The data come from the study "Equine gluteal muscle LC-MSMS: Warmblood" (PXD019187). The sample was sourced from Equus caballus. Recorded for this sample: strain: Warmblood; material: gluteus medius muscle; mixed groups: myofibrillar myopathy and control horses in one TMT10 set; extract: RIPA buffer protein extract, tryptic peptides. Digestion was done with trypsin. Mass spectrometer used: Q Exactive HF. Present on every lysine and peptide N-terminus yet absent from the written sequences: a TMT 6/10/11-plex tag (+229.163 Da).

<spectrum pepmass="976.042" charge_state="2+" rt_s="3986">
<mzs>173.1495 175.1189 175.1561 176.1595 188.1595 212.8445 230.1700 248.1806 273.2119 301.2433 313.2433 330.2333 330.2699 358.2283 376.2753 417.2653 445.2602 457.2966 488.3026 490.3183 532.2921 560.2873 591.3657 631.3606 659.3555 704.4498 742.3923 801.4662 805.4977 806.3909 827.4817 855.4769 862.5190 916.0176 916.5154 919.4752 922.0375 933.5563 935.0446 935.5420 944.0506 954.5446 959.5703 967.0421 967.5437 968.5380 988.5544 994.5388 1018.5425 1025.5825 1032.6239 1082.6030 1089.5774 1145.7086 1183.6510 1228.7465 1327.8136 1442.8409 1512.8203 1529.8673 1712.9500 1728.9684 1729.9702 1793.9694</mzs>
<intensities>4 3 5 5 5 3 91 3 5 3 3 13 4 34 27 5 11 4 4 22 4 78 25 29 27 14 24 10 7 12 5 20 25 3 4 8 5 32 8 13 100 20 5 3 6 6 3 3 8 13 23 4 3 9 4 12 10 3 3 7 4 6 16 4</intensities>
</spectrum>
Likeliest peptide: QSDVM(+15.99)IVAGTLTNK 99%
Modifications: oxidation on M5; Backbone bonds with an ion: 13 of 13; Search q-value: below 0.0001; Protein match: NADH dehydrogenase [ubiquinone] iron-sulfur protein 7, mitochondrial (NDUFS7, F7D489); Protein positions: 119-132; Measured neutral mass: 1950.069 Da; Order not fixed by the main ion series: none
Peaks accounted for:
mz,ion
230.1700,intact tag
330.2333,a1
358.2283,b1
376.2753,y1
417.2653,a2
445.2602,b2
490.3183,y2
532.2921,a3
560.2873,b3
591.3657,y3
631.3606,a4
659.3555,b4
704.4498,y4
742.3923,b5-64
805.4977,y5
806.3909,b5
855.4769,b6-64
862.5190,y6
919.4752,b6
933.5563,y7
944.0506,parent-64(2+)
954.5446,b7-64
967.0421,parent-18(2+)
967.5437,parent-17(2+)
1018.5425,b7
1025.5825,b8-64
1032.6239,y8
1082.6030,b9-64
1089.5774,b8
1145.7086,y9
1183.6510,b10-64
1228.7465,y10-64
1327.8136,y11-64
1442.8409,y12-64
1529.8673,y13-64